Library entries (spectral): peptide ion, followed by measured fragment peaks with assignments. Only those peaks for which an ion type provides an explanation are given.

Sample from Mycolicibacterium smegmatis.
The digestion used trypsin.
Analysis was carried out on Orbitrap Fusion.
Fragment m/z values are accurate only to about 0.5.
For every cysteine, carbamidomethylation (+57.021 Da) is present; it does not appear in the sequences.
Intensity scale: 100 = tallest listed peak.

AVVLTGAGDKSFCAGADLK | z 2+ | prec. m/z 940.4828
129.1,87.4 [y1-H2O]|143.2,45.2 [a2]|147.1,23.5 [y1]|171.2,92.6 [b2]|
260.3,57.4 [y2]|270.2,100.0 [b3]|383.3,19.7 [b4]|467.3,21.0 [b5-NH3]|
574.0,20.1 [b12++]|749.5,38.4 [y15++]|805.9,35.6 [y16++]|931.3,58.0 [p-H2O++]|
1096.7,38.8 [y10]|1268.6,30.8 [y12]|1269.5,29.6 [y12 13C]|1396.6,19.7 [y14]
P(correct): 99%

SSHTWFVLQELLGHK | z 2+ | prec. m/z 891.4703
129.1,100.0 [y1-H2O]|147.1,47.9 [a2 or y1]|159.0,34.2 [immonium W]|175.1,44.2 [b2]|
284.2,68.2 [y2 or a3]|294.2,48.5 [b3-H2O]|312.2,88.0 [b3]|341.1,80.4 [y3]|
395.2,71.2 [b4-H2O]|413.2,96.0 [b4]|454.2,61.7 [y4]|567.5,35.6 [y5]|
581.3,46.4 [b5-H2O]|599.3,29.8 [b5]|696.4,42.3 [y6]|806.4,32.3 [y7-H2O]|
845.5,41.0 [b7]|882.6,42.4 [p-H2O++]|937.6,80.2 [y8]|938.6,34.2 [y8 13C]|
1036.6,54.2 [y9]|1037.6,43.2 [y9 13C]|1183.7,87.7 [y10]|1184.9,39.8 [y10 13C]|
1369.7,42.0 [y11]
P(correct): 99%